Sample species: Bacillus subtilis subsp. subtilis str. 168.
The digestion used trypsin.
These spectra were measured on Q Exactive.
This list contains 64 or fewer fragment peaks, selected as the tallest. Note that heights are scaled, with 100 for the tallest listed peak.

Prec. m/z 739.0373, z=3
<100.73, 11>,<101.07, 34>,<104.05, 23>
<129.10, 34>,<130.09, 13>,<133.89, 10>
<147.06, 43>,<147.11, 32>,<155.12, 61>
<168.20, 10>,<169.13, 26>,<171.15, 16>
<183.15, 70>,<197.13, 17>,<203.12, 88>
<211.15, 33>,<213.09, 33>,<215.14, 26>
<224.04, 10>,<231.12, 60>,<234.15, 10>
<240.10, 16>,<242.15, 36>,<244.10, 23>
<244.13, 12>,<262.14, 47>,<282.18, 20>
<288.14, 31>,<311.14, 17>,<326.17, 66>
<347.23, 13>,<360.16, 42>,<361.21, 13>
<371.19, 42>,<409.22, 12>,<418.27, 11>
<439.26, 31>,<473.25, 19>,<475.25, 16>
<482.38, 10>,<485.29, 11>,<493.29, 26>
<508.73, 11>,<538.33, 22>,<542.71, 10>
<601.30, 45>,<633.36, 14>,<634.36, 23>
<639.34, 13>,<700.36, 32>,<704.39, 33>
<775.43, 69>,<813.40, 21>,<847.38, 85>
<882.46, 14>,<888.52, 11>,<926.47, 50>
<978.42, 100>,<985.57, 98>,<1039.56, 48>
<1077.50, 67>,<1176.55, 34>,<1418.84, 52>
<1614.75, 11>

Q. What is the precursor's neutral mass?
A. From (m/z − 1.00728) × 3 we get 2214.090 Da.

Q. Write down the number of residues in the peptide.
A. Peptide length = 19 residues.

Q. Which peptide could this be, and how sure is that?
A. {"VMELQPDLIVVMNEENVDK": "99%"}

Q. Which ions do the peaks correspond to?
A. y8 978.42 | a2 203.12 | y7 847.38 | y9 1077.50 | internal PDL 326.17 | b2 231.12 | b8 926.47 | b9 1039.56 | y2 262.14 | b5 601.30 | b3 360.16 | internal ELQ 371.19 | imm. Q 101.07 | y1-H2O 129.10 | y1 147.11 | internal PDLI 439.26 | imm. M 104.05 | internal PDLIV 538.33 | b4 473.25 | y4 475.25 | y1-NH3 130.09 | y3 361.21 | y2-H2O 244.13

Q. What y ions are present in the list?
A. y1, y2, y3, y4, y7, y8 and y9.